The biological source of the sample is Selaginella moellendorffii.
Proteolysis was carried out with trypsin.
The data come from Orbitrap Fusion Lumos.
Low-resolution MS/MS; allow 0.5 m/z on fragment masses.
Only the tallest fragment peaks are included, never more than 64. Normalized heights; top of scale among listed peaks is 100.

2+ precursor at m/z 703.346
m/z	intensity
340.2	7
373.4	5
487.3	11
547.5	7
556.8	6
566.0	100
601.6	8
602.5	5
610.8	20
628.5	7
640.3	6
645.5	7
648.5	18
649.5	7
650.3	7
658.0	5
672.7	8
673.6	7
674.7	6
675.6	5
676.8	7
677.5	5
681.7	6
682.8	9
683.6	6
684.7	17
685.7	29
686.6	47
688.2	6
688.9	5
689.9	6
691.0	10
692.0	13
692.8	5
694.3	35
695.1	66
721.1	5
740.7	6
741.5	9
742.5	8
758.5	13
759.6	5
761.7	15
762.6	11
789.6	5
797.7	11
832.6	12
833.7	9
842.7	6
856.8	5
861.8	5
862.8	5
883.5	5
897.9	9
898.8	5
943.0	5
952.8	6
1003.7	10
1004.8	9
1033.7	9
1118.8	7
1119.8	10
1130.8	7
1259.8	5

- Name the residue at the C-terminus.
  That is lysine (K).

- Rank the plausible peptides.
  DATDGNALTETGIK
Confidence: confident

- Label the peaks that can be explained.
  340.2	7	?
373.4	5	?
487.3	11	?
547.5	7	y5
556.8	6	?
566.0	100	?
601.6	8	?
602.5	5	?
610.8	20	y12 2+
628.5	7	b7-NH3
640.3	6	?
645.5	7	b7
648.5	18	y6
649.5	7	y6 13C
650.3	7	?
658.0	5	?
672.7	8	?
673.6	7	?
674.7	6	?
675.6	5	?
676.8	7	?
677.5	5	?
681.7	6	?
682.8	9	?
683.6	6	?
684.7	17	?
685.7	29	?
686.6	47	?
688.2	6	?
688.9	5	?
689.9	6	?
691.0	10	?
692.0	13	?
692.8	5	?
694.3	35	parent-H2O 2+
695.1	66	?
721.1	5	?
740.7	6	?
741.5	9	b8-NH3
742.5	8	?
758.5	13	b8
759.6	5	b8 13C
761.7	15	y7
762.6	11	?
789.6	5	?
797.7	11	?
832.6	12	y8
833.7	9	?
842.7	6	?
856.8	5	?
861.8	5	?
862.8	5	?
883.5	5	?
897.9	9	?
898.8	5	?
943.0	5	?
952.8	6	?
1003.7	10	y10
1004.8	9	?
1033.7	9	?
1118.8	7	y11
1119.8	10	?
1130.8	7	?
1259.8	5	b13

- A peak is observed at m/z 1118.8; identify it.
  m/z 1118.8 corresponds to y11, i.e. the last 11 residues (DGNALTETGIK), charge 1+.

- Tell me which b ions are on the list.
  b7, b8 and b13.

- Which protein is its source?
  etheroleic acid synthase (SELMODRAFT_181219, D8SMJ8), residues 199 to 212.